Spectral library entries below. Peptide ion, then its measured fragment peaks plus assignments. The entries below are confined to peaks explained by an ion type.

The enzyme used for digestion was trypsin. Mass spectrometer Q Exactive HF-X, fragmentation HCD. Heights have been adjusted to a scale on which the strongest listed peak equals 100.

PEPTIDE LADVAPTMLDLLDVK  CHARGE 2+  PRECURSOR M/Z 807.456
157.136, 13% [a2]; 171.115, 5% [int. VA]; 185.131, 20% [b2]; 187.110, 14% [int. DV-CO];
215.106, 8% [int. DV]; 246.185, 7% [y2]; 286.144, 27% [int. ADV]; 300.160, 66% [b3];
357.182, 27% [int. ADVA]; 361.214, 4% [y3]; 371.235, 22% [a4]; 399.230, 20% [b4];
442.272, 14% [a5]; 470.267, 13% [b5]; 474.299, 4% [y4]; 558.268, 8% [int. PTMLD];
572.825, 15% [y10(2+)]; 587.385, 8% [y5]; 608.345, 4% [y11(2+)]; 671.353, 5% [int. PTMLDL];
702.410, 7% [y6]; 815.498, 6% [y7]; 946.540, 5% [y8]; 1047.593, 6% [y9];
1126.631, 4% [y10-H2O]; 1144.644, 100% [y10]; 1215.681, 31% [y11]; 1314.751, 4% [y12];
1429.775, 5% [y13]
Probability correct: 99%